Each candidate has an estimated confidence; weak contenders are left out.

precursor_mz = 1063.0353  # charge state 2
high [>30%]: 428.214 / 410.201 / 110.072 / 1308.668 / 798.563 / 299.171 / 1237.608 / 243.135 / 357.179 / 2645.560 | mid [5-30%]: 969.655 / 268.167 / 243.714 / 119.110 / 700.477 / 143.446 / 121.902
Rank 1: EINALEFAAALQAGVDMAYK 0.90
Modifications: none
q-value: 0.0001
From protein: Protein YloV (yloV, O34751)
Protein's organism: Bacillus subtilis
Precursor neutral mass: 2124.056 Da
Residues whose order the peaks leave open: E1-I2, L5-F7, A8-K20
Annotated peaks: [(243.135, "b2"), (299.171, "int. INA"), (357.179, "b3"), (410.201, "b4-H2O"), (428.214, "b4"), (1308.668, "y13")]

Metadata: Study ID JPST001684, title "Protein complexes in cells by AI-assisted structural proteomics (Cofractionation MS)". Sample source (organism): Bacillus subtilis subsp. subtilis str. 168. Conditions of this sample: strain: 168. Enzymatic digestion was performed using trypsin. The mass spectrometer was Q Exactive.